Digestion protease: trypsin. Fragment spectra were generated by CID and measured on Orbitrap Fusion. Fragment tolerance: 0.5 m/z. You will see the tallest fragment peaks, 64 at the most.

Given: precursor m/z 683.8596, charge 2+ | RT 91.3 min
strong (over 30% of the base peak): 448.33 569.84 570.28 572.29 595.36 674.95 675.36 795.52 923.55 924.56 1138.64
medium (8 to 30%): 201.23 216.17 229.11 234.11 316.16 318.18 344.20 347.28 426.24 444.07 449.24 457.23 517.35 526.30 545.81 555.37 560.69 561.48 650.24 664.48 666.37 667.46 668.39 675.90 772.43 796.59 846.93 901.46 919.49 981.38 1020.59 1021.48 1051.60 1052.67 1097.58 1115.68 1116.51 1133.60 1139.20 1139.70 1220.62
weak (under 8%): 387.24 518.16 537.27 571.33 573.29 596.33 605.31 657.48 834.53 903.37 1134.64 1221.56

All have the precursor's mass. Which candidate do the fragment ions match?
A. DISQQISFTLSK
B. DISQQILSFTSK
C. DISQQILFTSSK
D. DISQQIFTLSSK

DISQQISFTLSK (A). Per candidate, the matched b and y ions number 19 for A, 13 for B, 13 for C and 13 for D.

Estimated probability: 99%
Matched peaks:
- 201.23: a2
- 216.17: y2-H2O
- 229.11: b2
- 234.11: y2
- 316.16: b3
- 347.28: y3
- 426.24: b4-H2O
- 448.33: y4
- 449.24: y4 13C
- 526.30: y9^2
- 555.37: b5-NH3
- 569.84: y10^2
- 572.29: b5
- 573.29: b5 13C
- 595.36: y5
- 596.33: y5 13C
- 657.48: a6
- 667.46: b6-H2O
- 675.36: precursor-H2O^2
- 772.43: b7
- 795.52: y7
- 796.59: y7 13C
- 901.46: b8-H2O
- 919.49: b8
- 923.55: y8
- 924.56: y8 13C
- 1020.59: b9
- 1021.48: b9 13C
- 1051.60: y9
- 1052.67: y9 13C
- 1115.68: b10-H2O
- 1116.51: b10-H2O 13C
- 1133.60: b10
- 1134.64: b10 13C
- 1138.64: y10
- 1220.62: b11
- 1221.56: b11 13C